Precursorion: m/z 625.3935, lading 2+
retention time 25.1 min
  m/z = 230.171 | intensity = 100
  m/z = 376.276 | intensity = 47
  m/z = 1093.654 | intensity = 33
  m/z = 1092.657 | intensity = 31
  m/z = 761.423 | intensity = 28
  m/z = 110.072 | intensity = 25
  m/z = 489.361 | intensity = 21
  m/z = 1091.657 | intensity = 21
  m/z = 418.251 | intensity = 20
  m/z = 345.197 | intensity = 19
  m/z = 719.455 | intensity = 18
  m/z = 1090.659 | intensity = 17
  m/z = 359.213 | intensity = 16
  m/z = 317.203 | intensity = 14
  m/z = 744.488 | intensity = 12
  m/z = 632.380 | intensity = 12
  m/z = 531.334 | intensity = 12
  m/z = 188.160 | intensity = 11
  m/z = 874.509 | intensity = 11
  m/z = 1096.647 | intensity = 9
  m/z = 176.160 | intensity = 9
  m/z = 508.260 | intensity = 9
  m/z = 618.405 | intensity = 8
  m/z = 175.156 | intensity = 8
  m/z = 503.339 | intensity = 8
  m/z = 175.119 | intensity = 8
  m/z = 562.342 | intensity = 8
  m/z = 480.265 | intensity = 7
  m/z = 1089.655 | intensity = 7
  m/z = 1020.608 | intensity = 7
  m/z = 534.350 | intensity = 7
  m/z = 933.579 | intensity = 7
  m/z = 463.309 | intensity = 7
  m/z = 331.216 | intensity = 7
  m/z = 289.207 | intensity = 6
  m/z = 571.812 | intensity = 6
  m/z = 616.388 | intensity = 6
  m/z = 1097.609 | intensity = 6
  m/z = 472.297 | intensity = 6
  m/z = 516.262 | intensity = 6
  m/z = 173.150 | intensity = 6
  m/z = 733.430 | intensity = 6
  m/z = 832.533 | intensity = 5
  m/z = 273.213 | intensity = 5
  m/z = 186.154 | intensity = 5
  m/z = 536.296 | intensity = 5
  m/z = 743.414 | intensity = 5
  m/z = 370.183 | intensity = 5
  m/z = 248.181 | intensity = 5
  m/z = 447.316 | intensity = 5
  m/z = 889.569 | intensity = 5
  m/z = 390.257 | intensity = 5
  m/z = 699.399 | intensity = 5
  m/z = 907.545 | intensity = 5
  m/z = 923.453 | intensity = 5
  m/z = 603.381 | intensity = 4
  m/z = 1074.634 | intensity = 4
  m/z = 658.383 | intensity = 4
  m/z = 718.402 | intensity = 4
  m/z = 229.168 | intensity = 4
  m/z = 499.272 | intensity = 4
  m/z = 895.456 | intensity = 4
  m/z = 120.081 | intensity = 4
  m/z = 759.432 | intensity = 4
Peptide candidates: {"[TMT6plex]-STITEIK[TMT6plex]": 0.95}
PTMs: a TMT 6/10/11-plex tag on the N-terminus and a TMT 6/10/11-plex tag on K7
Elemental formula: C50[13C]8H102N10[15N]2O17
Calculated monoisotopic mass: 1248.7695 Da
Measured neutral mass: 1248.772 Da
Residues whose order the peaks leave open: none
Ions assigned: 230.171 -> cleaved tag, 289.207 -> a1, 317.203 -> b1, 376.276 -> y1, 390.257 -> a2, 418.251 -> b2, 489.361 -> y2, 503.339 -> a3, 531.334 -> b3, 616.388 -> parent-H2O 2+, 618.405 -> y3, 632.380 -> b4, 719.455 -> y4, 733.430 -> a5, 743.414 -> b5-H2O, 761.423 -> b5, 832.533 -> y5, 874.509 -> b6, 933.579 -> y6

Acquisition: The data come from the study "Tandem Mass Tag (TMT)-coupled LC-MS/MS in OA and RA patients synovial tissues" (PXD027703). The material is from Homo sapiens. The sample: run type: fraction series; material: synovial tissue; mixed groups: rheumatoid arthritis pools and osteoarthritis pools; extract: high pH reversed-phase peptide fraction. Proteolysis was carried out with trypsin. Instrument: Q Exactive, HCD.